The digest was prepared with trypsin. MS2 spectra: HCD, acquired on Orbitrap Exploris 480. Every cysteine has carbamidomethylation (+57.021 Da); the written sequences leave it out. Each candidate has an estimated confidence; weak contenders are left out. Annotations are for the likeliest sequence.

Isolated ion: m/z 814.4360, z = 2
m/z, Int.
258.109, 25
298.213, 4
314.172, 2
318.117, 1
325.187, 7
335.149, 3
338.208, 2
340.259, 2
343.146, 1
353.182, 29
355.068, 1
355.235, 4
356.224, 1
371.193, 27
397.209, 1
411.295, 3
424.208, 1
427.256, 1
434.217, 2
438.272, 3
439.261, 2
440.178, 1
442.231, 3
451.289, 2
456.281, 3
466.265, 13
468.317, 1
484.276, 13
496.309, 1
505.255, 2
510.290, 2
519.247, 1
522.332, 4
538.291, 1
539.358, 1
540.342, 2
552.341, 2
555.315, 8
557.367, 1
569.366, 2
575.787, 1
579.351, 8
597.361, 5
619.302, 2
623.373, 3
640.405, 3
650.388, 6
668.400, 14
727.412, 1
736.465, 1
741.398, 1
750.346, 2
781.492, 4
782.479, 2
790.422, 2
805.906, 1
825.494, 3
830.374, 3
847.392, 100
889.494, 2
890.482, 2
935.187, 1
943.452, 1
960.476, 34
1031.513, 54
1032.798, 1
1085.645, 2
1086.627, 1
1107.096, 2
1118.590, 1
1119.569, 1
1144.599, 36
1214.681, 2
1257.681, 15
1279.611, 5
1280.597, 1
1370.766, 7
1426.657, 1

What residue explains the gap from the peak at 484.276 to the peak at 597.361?
The peaks are 113.085 apart, matching leucine or isoleucine (L/I) with residue mass 113.084.

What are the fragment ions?
258.11 is b(2); 298.21 is internal LLA; 335.15 is y(2); 340.26 is internal LLL; 343.15 is internal PMN; 353.18 is b(3)-H2O; 355.24 is internal QLL; 371.19 is b(3); 411.30 is internal LLLA; 434.22 is y(3); 456.28 is a(4); 466.27 is b(4)-H2O; 468.32 is internal QLLL; 484.28 is b(4); 505.26 is y(4); 569.37 is a(5); 579.35 is b(5)-H2O; 597.36 is b(5); 619.30 is y(5); 640.41 is a(6); 650.39 is b(6)-H2O; 668.40 is b(6); 741.40 is y(13)-NH3 2+; 750.35 is y(6); 847.39 is y(7); 943.45 is y(8)-NH3; 960.48 is y(8); 1031.51 is y(9); 1144.60 is y(10); 1257.68 is y(11); 1370.77 is y(12)

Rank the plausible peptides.
EQLLLALPMNAVCR
Estimated confidence: very strong
Also possible: none close

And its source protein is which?
Ribosomal protein L32p (MXAN_4774, Q1D337), residues 147 to 160.

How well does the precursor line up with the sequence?
Expected m/z 814.4366; deviation -0.7 ppm.